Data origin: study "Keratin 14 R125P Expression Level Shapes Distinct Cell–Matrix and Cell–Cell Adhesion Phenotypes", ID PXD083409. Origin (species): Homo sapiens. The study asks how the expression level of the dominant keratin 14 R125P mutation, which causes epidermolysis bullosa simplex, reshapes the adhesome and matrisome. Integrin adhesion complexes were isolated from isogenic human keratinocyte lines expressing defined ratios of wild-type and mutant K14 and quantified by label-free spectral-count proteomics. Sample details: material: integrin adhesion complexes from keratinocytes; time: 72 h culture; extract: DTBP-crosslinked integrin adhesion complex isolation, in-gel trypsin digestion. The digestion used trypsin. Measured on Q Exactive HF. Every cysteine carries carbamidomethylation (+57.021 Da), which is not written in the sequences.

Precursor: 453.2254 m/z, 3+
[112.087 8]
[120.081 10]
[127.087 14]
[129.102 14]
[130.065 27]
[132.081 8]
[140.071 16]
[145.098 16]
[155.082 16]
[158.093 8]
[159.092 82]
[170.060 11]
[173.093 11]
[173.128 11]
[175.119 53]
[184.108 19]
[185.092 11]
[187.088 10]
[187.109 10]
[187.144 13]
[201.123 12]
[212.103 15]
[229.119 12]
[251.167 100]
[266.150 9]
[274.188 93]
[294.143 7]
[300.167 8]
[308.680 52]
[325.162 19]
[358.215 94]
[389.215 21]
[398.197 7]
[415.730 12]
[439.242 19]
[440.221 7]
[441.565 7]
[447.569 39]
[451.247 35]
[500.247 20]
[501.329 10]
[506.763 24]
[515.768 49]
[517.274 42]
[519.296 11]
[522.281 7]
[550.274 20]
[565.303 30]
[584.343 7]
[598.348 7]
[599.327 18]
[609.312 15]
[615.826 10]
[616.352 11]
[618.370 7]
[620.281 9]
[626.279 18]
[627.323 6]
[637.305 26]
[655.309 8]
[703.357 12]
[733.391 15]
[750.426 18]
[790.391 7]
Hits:
  Q(deam)GRPQSWQDVR, probability 70%
  QGRPQ(deam)SWQDVR, probability 20%
Localization is not certain.
Protein: Laminin subunit beta-3 (LAMB3, Q13751); Species: Homo sapiens; Neutral mass: 1356.654 Da
Ions assigned (best match):
  112.087 immonium R-NH3
  158.093 y1-NH3+
  159.092 immonium W
  175.119 y1+
  212.103 b4-NH3++
  274.188 y2+
  325.162 b3-H2O+
  389.215 y3+
  439.242 internal-GRPQ
  440.221 b4+
  500.247 y4-NH3+
  517.274 y4+
  550.274 b5-H2O+
  627.323 a6+
  637.305 b6-H2O+
  655.309 b6+
  703.357 y5+
  790.391 y6+